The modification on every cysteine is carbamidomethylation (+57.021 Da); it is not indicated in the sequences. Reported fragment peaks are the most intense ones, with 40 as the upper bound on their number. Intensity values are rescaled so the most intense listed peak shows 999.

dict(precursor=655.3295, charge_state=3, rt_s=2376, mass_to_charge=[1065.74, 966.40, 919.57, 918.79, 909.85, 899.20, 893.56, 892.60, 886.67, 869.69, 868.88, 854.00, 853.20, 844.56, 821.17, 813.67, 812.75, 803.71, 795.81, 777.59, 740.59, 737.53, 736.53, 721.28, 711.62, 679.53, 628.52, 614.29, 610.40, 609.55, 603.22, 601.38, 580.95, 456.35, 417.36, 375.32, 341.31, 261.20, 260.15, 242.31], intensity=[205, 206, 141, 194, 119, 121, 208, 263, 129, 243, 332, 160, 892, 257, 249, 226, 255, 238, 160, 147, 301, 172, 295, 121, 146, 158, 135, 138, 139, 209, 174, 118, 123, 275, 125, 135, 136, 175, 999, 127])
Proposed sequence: KVLDSFSN(+0.98)GM(+15.99)KHLDDLK
Confidence: fair, 70%
Also possible: none
What each peak is:
y2	260.15
b15++	853.20
y7 or y15++	868.88
y6	740.59
b4	456.35
b8	892.60
y14++	812.75
y16++	918.79
b14++	795.81
b7	777.59
y12++	711.62
b3	341.31
y3	375.32
y2-H2O	242.31
b16++ or y16-H2O++	909.85

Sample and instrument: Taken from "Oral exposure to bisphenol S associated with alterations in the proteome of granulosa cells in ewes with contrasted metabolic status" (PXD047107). The sample was sourced from Ovis aries. Conditions of this sample: strain: Ile-de-France; material: granulosa cells from preovulatory follicles; fraction: gel band 3. The peptides result from digestion with trypsin. Data acquired on LTQ Orbitrap Velos. Fragment tolerance: 0.5 m/z.